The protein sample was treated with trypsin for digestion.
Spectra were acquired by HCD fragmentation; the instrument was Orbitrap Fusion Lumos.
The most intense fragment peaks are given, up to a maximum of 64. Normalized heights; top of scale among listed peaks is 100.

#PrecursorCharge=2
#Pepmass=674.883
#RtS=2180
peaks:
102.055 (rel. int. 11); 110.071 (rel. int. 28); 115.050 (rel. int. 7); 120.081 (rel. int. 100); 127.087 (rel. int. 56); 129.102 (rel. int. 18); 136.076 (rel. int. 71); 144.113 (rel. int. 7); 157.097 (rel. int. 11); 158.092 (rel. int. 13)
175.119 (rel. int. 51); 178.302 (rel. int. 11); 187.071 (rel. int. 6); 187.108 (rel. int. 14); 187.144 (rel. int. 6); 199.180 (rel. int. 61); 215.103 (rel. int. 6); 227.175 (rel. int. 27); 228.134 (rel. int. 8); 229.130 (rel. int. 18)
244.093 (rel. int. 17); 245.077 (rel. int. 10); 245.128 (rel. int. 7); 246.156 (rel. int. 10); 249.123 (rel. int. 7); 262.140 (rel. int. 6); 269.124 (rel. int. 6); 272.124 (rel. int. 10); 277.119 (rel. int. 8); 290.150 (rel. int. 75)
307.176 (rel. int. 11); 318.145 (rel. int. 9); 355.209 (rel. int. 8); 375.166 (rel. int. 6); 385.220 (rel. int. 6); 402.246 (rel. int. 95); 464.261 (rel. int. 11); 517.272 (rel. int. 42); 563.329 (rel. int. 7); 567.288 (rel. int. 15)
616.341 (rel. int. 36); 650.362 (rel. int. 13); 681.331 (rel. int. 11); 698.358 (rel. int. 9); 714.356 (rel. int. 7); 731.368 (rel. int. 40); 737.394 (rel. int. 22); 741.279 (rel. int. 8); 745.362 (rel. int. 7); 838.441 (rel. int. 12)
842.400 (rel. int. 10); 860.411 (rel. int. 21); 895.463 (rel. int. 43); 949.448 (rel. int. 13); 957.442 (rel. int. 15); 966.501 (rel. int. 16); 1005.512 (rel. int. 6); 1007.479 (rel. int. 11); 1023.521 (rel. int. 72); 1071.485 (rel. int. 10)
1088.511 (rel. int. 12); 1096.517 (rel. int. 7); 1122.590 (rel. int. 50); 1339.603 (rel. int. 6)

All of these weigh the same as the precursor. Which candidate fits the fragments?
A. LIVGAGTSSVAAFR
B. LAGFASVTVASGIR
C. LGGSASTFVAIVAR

A: LIVGAGTSSVAAFR.

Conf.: 98%
What each peak is:
175.119	y1
464.261	y4
563.329	y5
650.362	y6
737.394	y7
838.441	y8
895.463	y9
966.501	y10
1023.521	y11
1122.590	y12
227.175	b2
158.092	y1-NH3
1005.512	y11-H2O
199.180	a2
228.134	internal VGA
290.150	internal AAF
120.081	F immonium